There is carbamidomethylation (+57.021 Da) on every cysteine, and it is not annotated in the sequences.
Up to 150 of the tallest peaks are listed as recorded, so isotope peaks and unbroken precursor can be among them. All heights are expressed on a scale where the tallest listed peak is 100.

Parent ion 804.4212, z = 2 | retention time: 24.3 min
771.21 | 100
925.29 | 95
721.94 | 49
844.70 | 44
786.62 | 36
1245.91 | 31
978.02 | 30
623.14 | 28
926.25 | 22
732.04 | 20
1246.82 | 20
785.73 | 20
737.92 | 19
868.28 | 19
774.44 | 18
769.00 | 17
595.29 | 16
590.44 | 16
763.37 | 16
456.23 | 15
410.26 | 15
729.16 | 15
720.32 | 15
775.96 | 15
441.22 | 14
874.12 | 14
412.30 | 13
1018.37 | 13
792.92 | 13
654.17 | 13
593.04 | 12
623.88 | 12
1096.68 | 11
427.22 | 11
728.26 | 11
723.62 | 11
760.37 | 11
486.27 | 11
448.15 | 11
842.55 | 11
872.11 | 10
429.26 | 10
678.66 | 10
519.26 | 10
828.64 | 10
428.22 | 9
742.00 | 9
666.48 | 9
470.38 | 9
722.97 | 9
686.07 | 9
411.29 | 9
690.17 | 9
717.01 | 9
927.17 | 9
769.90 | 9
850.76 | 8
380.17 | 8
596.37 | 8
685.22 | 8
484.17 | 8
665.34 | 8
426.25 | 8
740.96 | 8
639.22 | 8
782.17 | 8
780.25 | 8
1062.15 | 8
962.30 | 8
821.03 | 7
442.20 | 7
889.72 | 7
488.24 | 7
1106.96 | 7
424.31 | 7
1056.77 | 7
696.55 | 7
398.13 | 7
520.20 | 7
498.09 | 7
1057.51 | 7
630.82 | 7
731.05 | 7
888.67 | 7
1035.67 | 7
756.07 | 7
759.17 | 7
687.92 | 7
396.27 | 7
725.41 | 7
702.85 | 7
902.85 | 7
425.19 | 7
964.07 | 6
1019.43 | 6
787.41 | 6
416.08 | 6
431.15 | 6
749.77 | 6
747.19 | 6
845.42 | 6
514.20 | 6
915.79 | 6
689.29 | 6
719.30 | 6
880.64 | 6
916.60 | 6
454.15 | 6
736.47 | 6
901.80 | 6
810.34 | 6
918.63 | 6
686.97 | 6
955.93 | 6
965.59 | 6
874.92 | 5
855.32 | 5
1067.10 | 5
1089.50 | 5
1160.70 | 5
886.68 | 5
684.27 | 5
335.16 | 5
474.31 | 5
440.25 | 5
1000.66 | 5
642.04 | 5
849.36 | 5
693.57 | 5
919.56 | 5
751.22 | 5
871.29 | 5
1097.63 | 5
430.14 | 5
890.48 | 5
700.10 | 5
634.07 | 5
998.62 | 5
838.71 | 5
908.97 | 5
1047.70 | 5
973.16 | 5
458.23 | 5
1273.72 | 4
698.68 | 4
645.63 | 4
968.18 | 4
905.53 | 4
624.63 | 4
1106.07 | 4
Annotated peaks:
448.15	y3 +ICR
519.26	y4 +A
590.44	y5 +A
760.37	y7 +AV
1035.67	y9 +FQ
1245.91	y11 +PL
720.32	b6
1160.70	b11
1273.72	b12 +I
721.94	y13-H2O++
1000.66	b9-H2O
1246.82	y11 isotope
Ranking:
1. FSQPLFQAVAAICR [uncertain, 55%]

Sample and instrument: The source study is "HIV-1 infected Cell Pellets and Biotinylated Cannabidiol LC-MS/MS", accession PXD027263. The sample was sourced from Homo sapiens. The sample: strain: U1 (HIV-1 infected promonocytic cell line); material: cell lysate, PMA-differentiated monocyte-derived macrophages; treatment: biotinylated cannabidiol bait; extract: streptavidin pull-down, low salt wash (TNE50 + 0.1% NP40). The protease used was trypsin. Spectra were acquired by CID fragmentation; the instrument was Orbitrap Fusion. Low-resolution MS/MS; allow 0.5 m/z on fragment masses.